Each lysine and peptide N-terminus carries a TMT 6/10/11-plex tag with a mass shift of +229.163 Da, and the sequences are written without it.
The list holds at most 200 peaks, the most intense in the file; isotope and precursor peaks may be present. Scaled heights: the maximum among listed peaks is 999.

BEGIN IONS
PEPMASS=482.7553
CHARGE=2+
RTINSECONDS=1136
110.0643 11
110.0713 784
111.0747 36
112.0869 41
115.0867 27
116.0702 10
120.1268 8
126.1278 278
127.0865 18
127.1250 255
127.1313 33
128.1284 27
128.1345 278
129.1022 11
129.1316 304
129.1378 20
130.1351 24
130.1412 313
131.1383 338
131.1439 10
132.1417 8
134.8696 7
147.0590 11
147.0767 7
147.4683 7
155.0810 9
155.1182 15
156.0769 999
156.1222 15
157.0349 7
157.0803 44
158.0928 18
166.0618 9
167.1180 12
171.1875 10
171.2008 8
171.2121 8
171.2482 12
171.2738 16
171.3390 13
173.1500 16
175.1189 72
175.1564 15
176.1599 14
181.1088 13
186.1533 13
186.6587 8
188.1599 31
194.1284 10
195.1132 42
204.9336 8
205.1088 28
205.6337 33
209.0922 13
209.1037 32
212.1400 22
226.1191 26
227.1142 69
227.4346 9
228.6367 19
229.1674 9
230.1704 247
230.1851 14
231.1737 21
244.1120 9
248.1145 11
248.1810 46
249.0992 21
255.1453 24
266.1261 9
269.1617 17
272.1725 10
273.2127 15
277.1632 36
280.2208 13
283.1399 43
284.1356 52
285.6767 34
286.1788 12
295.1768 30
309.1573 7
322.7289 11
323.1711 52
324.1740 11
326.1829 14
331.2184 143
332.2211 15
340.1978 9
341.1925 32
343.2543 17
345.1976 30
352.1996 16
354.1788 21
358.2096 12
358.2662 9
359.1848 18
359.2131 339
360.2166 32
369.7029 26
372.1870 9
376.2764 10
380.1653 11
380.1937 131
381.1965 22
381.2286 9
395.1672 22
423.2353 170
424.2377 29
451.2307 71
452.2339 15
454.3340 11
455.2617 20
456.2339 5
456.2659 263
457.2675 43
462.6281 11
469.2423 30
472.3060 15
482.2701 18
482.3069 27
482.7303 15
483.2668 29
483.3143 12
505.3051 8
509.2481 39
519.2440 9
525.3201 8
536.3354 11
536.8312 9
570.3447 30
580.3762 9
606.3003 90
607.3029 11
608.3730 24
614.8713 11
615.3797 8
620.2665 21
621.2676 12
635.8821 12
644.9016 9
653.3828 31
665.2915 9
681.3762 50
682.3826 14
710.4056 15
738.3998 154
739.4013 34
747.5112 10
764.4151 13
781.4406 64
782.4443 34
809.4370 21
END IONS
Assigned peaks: y1 +H 156.0769 | y2 +A 227.1142 | y3 +G 284.1356 | y5 +PQ 509.2481 | y6 +P 606.3003 | b1 +E 359.2131 | b2 +P 456.2659 | b4 +PQ 681.3762 | b5 +G 738.3998 | b6 +A 809.4370 | y2-H2O 209.1037 | y3-H2O 266.1261 | y4-NH3 395.1672 | a1 331.2184 | a3 525.3201 | a4 653.3828 | a5 710.4056 | a6 781.4406 | int PP-CO 167.1180 | int PP 195.1132 | int PQ 226.1191 | int PQG 283.1399 | int PPQ 323.1711 | int PQGA 354.1788 | int PPQG 380.1937 | int PPQGA 451.2307 | imm(H) 110.0713 | intact tag 230.1704 | reporter 126.1278 | reporter 127.1250 | reporter 127.1313 | reporter 128.1284 | reporter 128.1345 | reporter 129.1316 | reporter 129.1378 | reporter 130.1351 | reporter 130.1412 | reporter 131.1383 | reporter 131.1439 | imm(H) 13C 111.0747 | reporter 13C 132.1417 | y1 13C 157.0803 | intact tag 13C 231.1737 | int PPQ 13C 324.1740 | a1 13C 332.2211 | b1 13C 360.2166 | int PPQG 13C 381.1965 | int PPQGA 13C 452.2339 | b2 13C 457.2675 | y6 13C 607.3029 | b4 13C 682.3826 | b5 13C 739.4013 | a6 13C 782.4443
Top candidate: EPPQGAH, strong, 95%
Theoretical neutral mass: 963.4977 Da | Mass error: -1.7 ppm | Explained intensity: 77% | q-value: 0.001

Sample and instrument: The sample under study is from Homo sapiens. Experimental condition: strain: HUDEP2; material: cells; mixed conditions: wild type and HBB knockout. The proteins had been digested by trypsin. How were the spectra acquired? On LTQ Orbitrap, using HCD.